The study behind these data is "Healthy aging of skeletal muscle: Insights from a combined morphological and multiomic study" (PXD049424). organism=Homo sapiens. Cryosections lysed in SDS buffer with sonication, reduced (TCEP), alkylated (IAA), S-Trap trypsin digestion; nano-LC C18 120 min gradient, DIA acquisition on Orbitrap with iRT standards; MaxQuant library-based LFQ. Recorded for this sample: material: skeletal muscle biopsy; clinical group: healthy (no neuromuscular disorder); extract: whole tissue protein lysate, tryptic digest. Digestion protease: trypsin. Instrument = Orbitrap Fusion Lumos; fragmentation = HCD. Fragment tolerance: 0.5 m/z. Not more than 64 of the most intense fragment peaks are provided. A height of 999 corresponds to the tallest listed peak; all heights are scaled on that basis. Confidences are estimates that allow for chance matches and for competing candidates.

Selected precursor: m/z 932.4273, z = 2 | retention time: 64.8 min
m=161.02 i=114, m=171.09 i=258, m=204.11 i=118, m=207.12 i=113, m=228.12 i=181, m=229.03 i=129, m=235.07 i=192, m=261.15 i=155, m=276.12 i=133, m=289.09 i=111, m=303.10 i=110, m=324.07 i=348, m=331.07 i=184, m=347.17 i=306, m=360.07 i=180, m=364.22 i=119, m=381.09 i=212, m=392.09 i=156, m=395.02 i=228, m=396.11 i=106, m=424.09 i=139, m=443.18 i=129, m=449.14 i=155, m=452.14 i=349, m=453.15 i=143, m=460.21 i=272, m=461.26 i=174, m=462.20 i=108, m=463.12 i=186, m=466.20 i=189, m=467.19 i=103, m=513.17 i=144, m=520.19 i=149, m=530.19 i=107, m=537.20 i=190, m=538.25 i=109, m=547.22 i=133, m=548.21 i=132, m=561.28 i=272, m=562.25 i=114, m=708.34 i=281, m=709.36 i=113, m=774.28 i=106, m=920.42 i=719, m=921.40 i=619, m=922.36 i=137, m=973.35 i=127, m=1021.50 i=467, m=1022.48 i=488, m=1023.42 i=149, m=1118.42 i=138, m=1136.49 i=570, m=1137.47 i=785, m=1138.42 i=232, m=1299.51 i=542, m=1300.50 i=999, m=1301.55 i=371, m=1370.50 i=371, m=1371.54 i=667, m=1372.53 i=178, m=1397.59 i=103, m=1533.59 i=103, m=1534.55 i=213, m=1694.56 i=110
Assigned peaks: 276.12 is y2 +EK, 347.17 is y3 +A, 460.21 is y4 +L, 561.28 is y5 +T, 708.34 is y6 +F, 920.42 is y8 +PD, 1021.50 is y9 +T, 1136.49 is y10 +D, 1299.51 is y11 +Y, 1370.50 is y12 +A, 1533.59 is y13 +Y, 171.09 is b2 +GI, 228.12 is b3 +G, 331.07 is b4 +C, 443.18 is y4-NH3, 1118.42 is y10-H2O, 547.22 is b6-H2O, 303.10 is a4, 466.20 is a5, 537.20 is a6, 562.25 is y5 isotope, 709.36 is y6 isotope
Candidate sequences:
  GIGCYAYDTPDFTLAEK (prob. 99%)
Modified residues: none | Theoretical neutral mass: 1862.8397 Da | Mass error: +0.2 ppm | Cleavages seen: 13 of 16 | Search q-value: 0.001 | From protein: Nebulin (NEB, P20929) | Protein positions: 7046-7062 | Taxon: Homo sapiens